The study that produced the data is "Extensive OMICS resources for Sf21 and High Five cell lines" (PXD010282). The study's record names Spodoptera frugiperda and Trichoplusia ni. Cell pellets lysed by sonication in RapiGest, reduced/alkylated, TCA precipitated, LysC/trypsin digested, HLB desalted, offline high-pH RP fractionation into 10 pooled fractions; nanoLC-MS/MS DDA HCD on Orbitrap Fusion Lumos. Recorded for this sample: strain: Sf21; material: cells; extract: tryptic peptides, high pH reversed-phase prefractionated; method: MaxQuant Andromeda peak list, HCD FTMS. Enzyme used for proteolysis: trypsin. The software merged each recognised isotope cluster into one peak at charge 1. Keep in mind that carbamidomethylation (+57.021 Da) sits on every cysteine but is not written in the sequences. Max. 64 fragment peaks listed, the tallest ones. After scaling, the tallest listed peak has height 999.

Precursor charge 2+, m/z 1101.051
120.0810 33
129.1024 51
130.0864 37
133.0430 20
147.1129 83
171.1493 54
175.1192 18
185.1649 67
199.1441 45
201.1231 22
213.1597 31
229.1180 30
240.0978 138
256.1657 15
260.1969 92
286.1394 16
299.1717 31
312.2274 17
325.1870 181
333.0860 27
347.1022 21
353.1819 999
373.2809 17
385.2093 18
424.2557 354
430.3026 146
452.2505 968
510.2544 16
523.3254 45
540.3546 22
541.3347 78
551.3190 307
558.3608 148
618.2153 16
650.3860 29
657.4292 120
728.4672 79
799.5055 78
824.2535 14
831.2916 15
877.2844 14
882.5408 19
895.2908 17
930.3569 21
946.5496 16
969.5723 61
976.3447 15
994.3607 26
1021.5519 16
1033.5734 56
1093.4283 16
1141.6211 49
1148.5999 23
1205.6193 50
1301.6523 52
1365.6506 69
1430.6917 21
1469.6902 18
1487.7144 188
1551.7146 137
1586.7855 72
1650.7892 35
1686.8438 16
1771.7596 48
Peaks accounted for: [(129.1024, "y(1)-H2O"), (130.0864, "y(1)-NH3"), (133.0430, "immonium C(cam)"), (147.1129, "y(1)"), (171.1493, "internal VV-CO"), (185.1649, "internal LV-CO"), (199.1441, "internal VV"), (213.1597, "internal LV"), (240.0978, "b(2)"), (256.1657, "internal VVG"), (260.1969, "y(2)"), (286.1394, "internal VGE"), (299.1717, "internal AVQ"), (312.2274, "internal LVV"), (325.1870, "a(3)"), (333.0860, "internal CGD"), (347.1022, "internal GEC"), (353.1819, "b(3)"), (373.2809, "y(3)"), (385.2093, "internal VVGE"), (424.2557, "a(4)"), (430.3026, "y(4)"), (452.2505, "b(4)"), (523.3254, "a(5)"), (541.3347, "y(5)-NH3"), (551.3190, "b(5)"), (558.3608, "y(5)"), (650.3860, "b(6)"), (657.4292, "y(6)"), (728.4672, "y(7)"), (799.5055, "y(8)"), (882.5408, "y(9)-CH4SO"), (969.5723, "y(10)-CH4SO"), (1033.5734, "y(10)"), (1141.6211, "y(12)-CH4SO"), (1148.5999, "y(11)"), (1205.6193, "y(12)"), (1301.6523, "y(13)-CH4SO"), (1365.6506, "y(13)"), (1430.6917, "y(14)-CH4SO"), (1487.7144, "y(15)-CH4SO"), (1551.7146, "y(15)"), (1586.7855, "y(16)-CH4SO"), (1650.7892, "y(16)")]
Leading candidate: [Gln->pyro-Glu]-QQLVVVGECGDSM[Oxidation]AAVQGLLK (99%)
Modified residues: cyclisation to pyroglutamate on the N-terminus and oxidation on M13
Explained intensity: 93%
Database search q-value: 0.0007
Observed mass: 2200.087 Da
Residues whose order the peaks leave open: Q1-Q2, G7-E8, S12-M13